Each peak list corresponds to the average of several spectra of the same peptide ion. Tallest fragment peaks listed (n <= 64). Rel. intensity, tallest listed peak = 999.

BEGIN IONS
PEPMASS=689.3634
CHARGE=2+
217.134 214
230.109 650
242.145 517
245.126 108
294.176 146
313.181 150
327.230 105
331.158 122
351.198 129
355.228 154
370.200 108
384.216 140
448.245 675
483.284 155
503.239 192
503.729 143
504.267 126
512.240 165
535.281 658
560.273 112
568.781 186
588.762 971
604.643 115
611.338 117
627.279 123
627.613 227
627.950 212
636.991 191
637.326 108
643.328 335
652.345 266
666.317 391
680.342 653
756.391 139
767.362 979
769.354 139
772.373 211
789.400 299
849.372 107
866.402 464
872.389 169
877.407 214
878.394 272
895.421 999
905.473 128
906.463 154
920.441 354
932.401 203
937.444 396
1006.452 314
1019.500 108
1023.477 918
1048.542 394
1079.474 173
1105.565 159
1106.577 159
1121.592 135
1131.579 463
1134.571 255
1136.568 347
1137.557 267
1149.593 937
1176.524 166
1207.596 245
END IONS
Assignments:
mz,ion
895.421,y(8)
767.362,y(7)
1023.477,y(9)
448.245,y(4)
535.281,y(5)
680.342,p-H2O++
230.109,QT internal
242.145,b(3)
666.317,y(6)
1136.568,y(10)
1006.452,y(9)-NH3
878.394,y(8)-NH3
1137.557,y(10) iso1
1207.596,y(11)
877.407,y(8)-H2O
503.239,y(9)-H2O++
568.781,y(10)++
512.240,y(9)++
483.284,b(5)
355.228,b(4)
313.181,ALQ internal
294.176,y(2)
503.729,y(9)-NH3++
351.198,y(3)
611.338,b(6)
560.273,y(10)-NH3++
370.200,LQQ internal
327.230,a(4)
Best hit: AVALQQTMSPGFK
Posterior probability: 99%
Formula: C61H100N16O18S
Monoisotopic mass: 1376.7122 Da
Bond coverage: 10 of 12
Residues whose order the peaks leave open: A1-V2, F12-K13

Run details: The sample was taken from Zea mays. Fragmentation used: CID.